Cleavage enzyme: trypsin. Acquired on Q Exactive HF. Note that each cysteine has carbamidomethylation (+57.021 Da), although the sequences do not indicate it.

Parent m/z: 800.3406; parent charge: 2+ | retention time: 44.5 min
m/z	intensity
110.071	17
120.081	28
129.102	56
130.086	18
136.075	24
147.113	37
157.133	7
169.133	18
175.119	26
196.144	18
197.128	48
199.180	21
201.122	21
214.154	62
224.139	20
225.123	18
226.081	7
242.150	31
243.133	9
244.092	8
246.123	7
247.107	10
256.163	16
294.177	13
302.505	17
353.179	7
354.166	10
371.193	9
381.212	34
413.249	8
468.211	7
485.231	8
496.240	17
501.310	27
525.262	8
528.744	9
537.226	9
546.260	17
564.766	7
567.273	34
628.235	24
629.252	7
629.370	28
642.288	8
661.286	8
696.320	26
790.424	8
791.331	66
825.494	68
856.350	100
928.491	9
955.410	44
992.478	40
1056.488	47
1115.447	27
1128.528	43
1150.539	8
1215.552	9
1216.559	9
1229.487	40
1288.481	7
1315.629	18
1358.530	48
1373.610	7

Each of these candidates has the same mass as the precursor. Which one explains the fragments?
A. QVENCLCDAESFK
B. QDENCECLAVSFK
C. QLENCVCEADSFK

Candidate C. Number of matched b and y ions: 5 for A, 4 for B and 14 for C.

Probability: 99%
Marked peaks: 120.081 (Imm-F) | 129.102 (y1-H2O) | 130.086 (y1-NH3) | 147.113 (y1) | 214.154 (a2) | 224.139 (b2-H2O) | 225.123 (b2-NH3) | 226.081 (internal-EN-H2O) | 242.150 (b2) | 243.133 (internal-LE) | 244.092 (internal-EN) | 294.177 (y2) | 353.179 (b3-H2O) | 354.166 (b3-NH3) | 371.193 (b3) | 381.212 (y3) | 468.211 (b4-NH3) | 485.231 (b4) | 496.240 (y4) | 567.273 (y5) | 628.235 (b5-NH3) | 696.320 (y6) | 791.331 (prec-H2O(2+)) | 856.350 (y7) | 955.410 (y8) | 1115.447 (y9) | 1229.487 (y10) | 1288.481 (b11-H2O) | 1358.530 (y11)